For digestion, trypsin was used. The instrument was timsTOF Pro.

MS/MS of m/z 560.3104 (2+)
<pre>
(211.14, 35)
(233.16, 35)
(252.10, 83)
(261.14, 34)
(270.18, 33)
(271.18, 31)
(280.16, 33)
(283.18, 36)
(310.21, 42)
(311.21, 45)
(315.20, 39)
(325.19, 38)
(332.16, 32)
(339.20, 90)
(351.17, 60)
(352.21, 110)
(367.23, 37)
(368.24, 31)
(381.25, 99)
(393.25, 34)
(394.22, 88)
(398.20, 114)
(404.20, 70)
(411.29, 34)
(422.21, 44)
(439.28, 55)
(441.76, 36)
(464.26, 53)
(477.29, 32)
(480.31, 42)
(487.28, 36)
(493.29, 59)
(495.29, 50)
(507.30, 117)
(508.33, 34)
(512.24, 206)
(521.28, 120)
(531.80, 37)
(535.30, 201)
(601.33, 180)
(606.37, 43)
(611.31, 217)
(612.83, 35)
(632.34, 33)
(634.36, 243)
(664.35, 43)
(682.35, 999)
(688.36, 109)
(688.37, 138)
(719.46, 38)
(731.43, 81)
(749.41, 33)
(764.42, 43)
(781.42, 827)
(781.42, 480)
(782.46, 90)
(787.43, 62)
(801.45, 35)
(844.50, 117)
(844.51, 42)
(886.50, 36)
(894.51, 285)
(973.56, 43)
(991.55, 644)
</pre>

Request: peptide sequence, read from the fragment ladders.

The precursor sits at m/z 560.3104 with charge 2+, so the neutral mass is 1118.606 Da.

Start at 19.018 (water plus a proton) and follow the y series from the C-terminus:
y2 261.14: +242.12 = a mass that would fit E + L/I, or K + N
y3 398.20: +137.06 = H
y4 512.24: +114.04 = N
y5 611.31: +99.07 = V
y6 682.35: +71.04 = A
y7 781.42: +99.07 = V
y8 894.51: +113.09 = L/I
y9 991.55: +97.04 = P
MH+ exceeds the last y ion by 128.06, corresponding to a mass that would fit Q, or A + G

Result: <gap 128.06>PLVAVNH<gap 242.12>, incomplete where a mass is shown. Mass does not tell L from I, so L stands for either.

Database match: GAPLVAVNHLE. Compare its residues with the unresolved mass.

The gap of 128.06 is GA, calculated 128.059.
The gap of 242.12 is LE, calculated 242.127.
Whole peptide: calculated 1118.608 Da, measured 1118.606.

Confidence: 99%
What each peak is: y2 at 261.14, int. VAV at 270.18, int. PLV at 310.21, b4 at 339.20, int. VNH at 351.17, int. APLV at 381.25, y3 at 398.20, int. AVNH at 422.21, int. PLVAV at 480.31, y4 at 512.24, y10 2+ at 531.80, y5 at 611.31, y6-H2O at 664.35, y6 at 682.35, y7 at 781.42, y8 at 894.51, y9 at 991.55